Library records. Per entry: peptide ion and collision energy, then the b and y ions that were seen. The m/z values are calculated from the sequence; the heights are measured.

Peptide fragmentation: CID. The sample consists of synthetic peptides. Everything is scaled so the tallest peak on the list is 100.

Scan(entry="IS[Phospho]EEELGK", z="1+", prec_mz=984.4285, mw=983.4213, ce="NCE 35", peaks=[
    (317.218, 19, "y3"),
    (410.132, 1, "b3"),
    (446.261, 44, "y4"),
    (539.175, 12, "b4"),
    (575.304, 54, "y5"),
    (668.217, 18, "b5"),
    (704.346, 100, "y6"),
    (781.302, 14, "b6"),
    (838.323, 26, "b7"),
    (871.344, 13, "y7")
])

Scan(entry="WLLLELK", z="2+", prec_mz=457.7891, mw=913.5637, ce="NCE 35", peaks=[
    (147.113, 2, "y1"),
    (260.197, 13, "y2"),
    (300.171, 36, "b2"),
    (389.239, 2, "y3"),
    (413.255, 8, "b3"),
    (502.324, 15, "y4"),
    (526.339, 2, "b4"),
    (615.408, 100, "y5"),
    (655.381, 7, "b5"),
    (728.492, 12, "y6"),
    (768.465, 2, "b6")
])

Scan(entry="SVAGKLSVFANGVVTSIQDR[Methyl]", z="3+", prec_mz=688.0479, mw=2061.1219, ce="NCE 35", peaks=[
    (258.145, 3, "b3"),
    (304.162, 8, "y2"),
    (315.166, 2, "b4"),
    (316.672, 1, "y5^2"),
    (322.192, 1, "b7^2"),
    (367.196, 4, "y6^2"),
    (416.730, 13, "y7^2"),
    (432.220, 36, "y3"),
    (443.261, 10, "b5"),
    (445.261, 5, "b9^2"),
    (466.264, 5, "y8^2"),
    (480.779, 2, "b10^2"),
    (494.775, 6, "y9^2"),
    (537.801, 6, "b11^2"),
    (545.304, 40, "y4"),
    (551.796, 6, "y10^2"),
    (556.345, 12, "b6"),
    (566.311, 33, "b12^2"),
    (587.315, 5, "y11^2"),
    (615.846, 84, "b13^2"),
    (632.336, 61, "y5"),
    (643.377, 13, "b7"),
    (660.849, 33, "y12^2"),
    (665.380, 40, "b14^2"),
    (710.383, 4, "y13^2"),
    (715.904, 20, "b15^2"),
    (733.384, 76, "y6"),
    (742.446, 22, "b8"),
    (753.899, 5, "y14^2"),
    (759.420, 23, "b16^2"),
    (810.441, 2, "y15^2"),
    (815.962, 9, "b17^2"),
    (832.452, 100, "y7"),
    (874.489, 2, "y16^2"),
    (879.991, 10, "b18^2"),
    (889.514, 9, "b9"),
    (902.999, 14, "y17^2"),
    (931.521, 12, "y8"),
    (937.505, 12, "b19^2"),
    (938.518, 17, "y18^2"),
    (960.551, 5, "b10"),
    (988.542, 7, "y9"),
    (1074.594, 2, "b11"),
    (1102.585, 3, "y10"),
    (1131.616, 5, "b12"),
    (1173.622, 1, "y11"),
    (1230.684, 7, "b13")
])

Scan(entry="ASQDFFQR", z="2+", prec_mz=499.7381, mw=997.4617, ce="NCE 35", peaks=[
    (159.076, 5, "b2"),
    (175.119, 13, "y1"),
    (287.135, 3, "b3"),
    (299.161, 2, "y4^2"),
    (303.178, 25, "y2"),
    (356.674, 1, "y5^2"),
    (402.162, 15, "b4"),
    (420.704, 100, "y6^2"),
    (450.246, 48, "y3"),
    (464.220, 28, "y7^2"),
    (549.230, 17, "b5"),
    (597.314, 32, "y4"),
    (696.299, 8, "b6"),
    (712.341, 63, "y5"),
    (824.357, 11, "b7"),
    (840.400, 18, "y6")
])

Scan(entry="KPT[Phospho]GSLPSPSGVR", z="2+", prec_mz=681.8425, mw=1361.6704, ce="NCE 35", peaks=[
    (226.155, 39, "b2"),
    (274.187, 11, "y2"),
    (301.666, 3, "y6^2"),
    (331.209, 3, "y3"),
    (332.657, 2, "b6^2"),
    (406.735, 4, "y8^2"),
    (407.169, 7, "b3"),
    (418.241, 2, "y4"),
    (424.699, 2, "b8^2"),
    (464.190, 4, "b4"),
    (473.226, 2, "b9^2"),
    (478.762, 3, "y10^2"),
    (515.294, 15, "y5"),
    (516.742, 6, "b10^2"),
    (545.252, 3, "b11^2"),
    (551.223, 13, "b5"),
    (569.269, 9, "y11^2"),
    (594.787, 2, "b12^2"),
    (602.326, 9, "y6"),
    (617.795, 20, "y12^2"),
    (664.307, 100, "b6"),
    (699.378, 84, "y7"),
    (812.462, 17, "y8"),
    (848.391, 3, "b8"),
    (899.495, 8, "y9"),
    (956.516, 66, "y10"),
    (1089.498, 2, "b11"),
    (1137.530, 35, "y11"),
    (1188.566, 4, "b12"),
    (1234.583, 2, "y12")
])

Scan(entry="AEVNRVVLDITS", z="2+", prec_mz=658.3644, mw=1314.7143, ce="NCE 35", peaks=[
    (201.087, 1, "b2"),
    (207.098, 7, "y2"),
    (320.182, 3, "y3"),
    (435.209, 9, "y4"),
    (441.264, 3, "b8^2"),
    (498.777, 17, "b9^2"),
    (548.293, 16, "y5"),
    (555.319, 33, "b10^2"),
    (558.325, 1, "y10^2"),
    (570.299, 5, "b5"),
    (605.843, 100, "b11^2"),
    (622.846, 1, "y11^2"),
    (647.361, 5, "y6"),
    (669.368, 6, "b6"),
    (746.429, 2, "y7"),
    (768.436, 26, "b7"),
    (881.520, 34, "b8"),
    (996.547, 24, "b9"),
    (1016.573, 1, "y9"),
    (1109.631, 35, "b10")
])

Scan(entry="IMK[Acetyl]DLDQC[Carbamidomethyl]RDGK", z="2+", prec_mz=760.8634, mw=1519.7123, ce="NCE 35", peaks=[
    (245.132, 8, "b2"),
    (319.161, 7, "y3"),
    (382.179, 3, "y6^2"),
    (415.237, 34, "b3"),
    (439.693, 2, "y7^2"),
    (443.721, 3, "b7^2"),
    (475.262, 13, "y4"),
    (496.235, 11, "y8^2"),
    (530.264, 36, "b4"),
    (553.748, 5, "y9^2"),
    (601.786, 2, "b9^2"),
    (635.293, 50, "y5"),
    (638.801, 100, "y10^2"),
    (643.348, 19, "b5"),
    (659.300, 5, "b10^2"),
    (687.811, 8, "b11^2"),
    (704.321, 70, "y11^2"),
    (763.352, 6, "y6"),
    (878.378, 56, "y7"),
    (886.434, 8, "b7"),
    (991.463, 81, "y8"),
    (1046.464, 4, "b8"),
    (1106.490, 64, "y9"),
    (1202.566, 13, "b9"),
    (1276.595, 29, "y10"),
    (1317.593, 92, "b10"),
    (1374.614, 13, "b11"),
    (1407.635, 1, "y11")
])

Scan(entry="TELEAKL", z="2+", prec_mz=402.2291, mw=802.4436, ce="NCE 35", peaks=[
    (132.102, 5, "y1"),
    (231.098, 51, "b2"),
    (260.197, 2, "y2"),
    (287.184, 1, "y5^2"),
    (331.234, 11, "y3"),
    (336.682, 6, "b6^2"),
    (344.182, 8, "b3"),
    (460.277, 15, "y4"),
    (473.224, 6, "b4"),
    (544.261, 6, "b5"),
    (573.361, 100, "y5"),
    (672.356, 11, "b6"),
    (702.403, 2, "y6")
])

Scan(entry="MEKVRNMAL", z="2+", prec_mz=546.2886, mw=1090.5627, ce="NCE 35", peaks=[
    (203.139, 2, "y2"),
    (261.090, 12, "b2"),
    (334.180, 2, "y3"),
    (379.703, 2, "b6^2"),
    (389.185, 4, "b3"),
    (416.247, 42, "y7^2"),
    (445.223, 15, "b7^2"),
    (448.222, 2, "y4"),
    (480.768, 100, "y8^2"),
    (488.254, 13, "b4"),
    (604.324, 18, "y5"),
    (644.355, 4, "b5"),
    (703.392, 20, "y6"),
    (758.398, 5, "b6"),
    (831.487, 18, "y7"),
    (889.438, 6, "b7"),
    (960.530, 6, "y8")
])

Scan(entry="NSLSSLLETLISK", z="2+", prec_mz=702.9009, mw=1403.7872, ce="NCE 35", peaks=[
    (202.082, 2, "b2"),
    (234.145, 21, "y2"),
    (315.166, 31, "b3"),
    (347.229, 33, "y3"),
    (402.198, 14, "b4"),
    (460.313, 30, "y4"),
    (489.230, 3, "b5"),
    (545.821, 1, "y10^2"),
    (561.361, 36, "y5"),
    (602.314, 27, "b6"),
    (645.879, 2, "y12^2"),
    (690.403, 51, "y6"),
    (715.398, 11, "b7"),
    (803.487, 80, "y7"),
    (844.441, 12, "b8"),
    (916.571, 26, "y8"),
    (945.489, 15, "b9"),
    (1003.603, 41, "y9"),
    (1058.573, 16, "b10"),
    (1090.635, 100, "y10"),
    (1171.657, 30, "b11"),
    (1203.719, 25, "y11"),
    (1258.689, 6, "b12")
])

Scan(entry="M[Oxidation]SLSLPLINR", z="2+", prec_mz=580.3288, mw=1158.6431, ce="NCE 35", peaks=[
    (235.075, 20, "b2"),
    (289.162, 12, "y2"),
    (348.159, 26, "b3"),
    (402.246, 5, "y3"),
    (435.191, 9, "b4"),
    (463.295, 2, "y8^2"),
    (515.330, 3, "y4"),
    (548.275, 26, "b5"),
    (612.383, 100, "y5"),
    (725.467, 23, "y6"),
    (758.412, 2, "b7"),
    (812.499, 64, "y7"),
    (871.496, 5, "b8"),
    (925.583, 14, "y8"),
    (1012.615, 2, "y9")
])

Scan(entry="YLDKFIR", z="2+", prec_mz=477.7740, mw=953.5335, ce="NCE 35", peaks=[
    (175.119, 6, "y1"),
    (277.155, 14, "b2"),
    (282.187, 4, "y4^2"),
    (288.203, 6, "y2"),
    (339.700, 18, "y5^2"),
    (392.182, 11, "b3"),
    (396.242, 29, "y6^2"),
    (435.271, 34, "y3"),
    (520.277, 2, "b4"),
    (563.366, 33, "y4"),
    (667.345, 3, "b5"),
    (678.393, 100, "y5"),
    (780.429, 5, "b6"),
    (791.477, 8, "y6")
])

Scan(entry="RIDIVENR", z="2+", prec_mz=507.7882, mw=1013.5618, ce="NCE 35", peaks=[
    (175.119, 10, "y1"),
    (270.192, 2, "b2"),
    (289.162, 40, "y2"),
    (385.219, 31, "b3"),
    (418.204, 3, "y3"),
    (420.732, 3, "b7^2"),
    (429.738, 2, "y7^2"),
    (498.303, 100, "b4"),
    (517.273, 2, "y4"),
    (597.372, 18, "b5"),
    (630.357, 28, "y5"),
    (726.414, 40, "b6"),
    (745.384, 4, "y6"),
    (840.457, 12, "b7"),
    (858.468, 7, "y7")
])